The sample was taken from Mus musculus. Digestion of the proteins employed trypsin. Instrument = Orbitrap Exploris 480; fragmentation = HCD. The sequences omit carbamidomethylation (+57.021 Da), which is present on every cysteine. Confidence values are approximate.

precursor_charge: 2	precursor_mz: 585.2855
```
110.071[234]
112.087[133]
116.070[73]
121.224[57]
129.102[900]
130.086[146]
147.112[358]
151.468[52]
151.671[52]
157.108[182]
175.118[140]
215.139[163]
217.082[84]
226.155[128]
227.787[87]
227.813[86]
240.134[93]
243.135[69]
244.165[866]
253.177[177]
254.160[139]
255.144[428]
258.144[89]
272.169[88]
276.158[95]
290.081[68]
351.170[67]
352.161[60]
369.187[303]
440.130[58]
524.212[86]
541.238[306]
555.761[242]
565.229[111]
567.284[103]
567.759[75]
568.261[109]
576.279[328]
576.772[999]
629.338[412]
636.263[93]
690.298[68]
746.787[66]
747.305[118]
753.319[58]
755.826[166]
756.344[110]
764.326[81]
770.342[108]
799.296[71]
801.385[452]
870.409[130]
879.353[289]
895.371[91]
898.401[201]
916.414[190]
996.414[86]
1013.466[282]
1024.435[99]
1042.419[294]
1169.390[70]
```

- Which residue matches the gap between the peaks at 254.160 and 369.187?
  A residue mass of 115.027, that of aspartate (D), matches the observed gap of 115.027.

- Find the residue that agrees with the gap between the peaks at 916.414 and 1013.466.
  The gap equals 97.052 and corresponds to proline (P), which has a residue mass of 97.053.

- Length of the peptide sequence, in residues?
  Number of residues: 11.

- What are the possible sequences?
  RPDGDAASQPR [firm, 99%]

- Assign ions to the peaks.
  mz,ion
112.087,R-NH3 immonium
157.108,y1-H2O
175.118,y1
254.160,b2
255.144,y2-NH3
272.169,y2
352.161,b3-NH3
369.187,b3
524.212,b5-NH3
541.238,b5
576.279,parent-H2O++
576.772,parent-NH3++
629.338,y6
753.319,b8-NH3
770.342,b8
801.385,y8
870.409,a9
898.401,b9
916.414,y9
1013.466,y10
Probably co-isolated: KYDQACEEK/2 at m/z 585.76, with y1 147.112, y2 276.158, y4 565.229, y5 636.263, y6 764.326, y7 879.353, y8 1042.419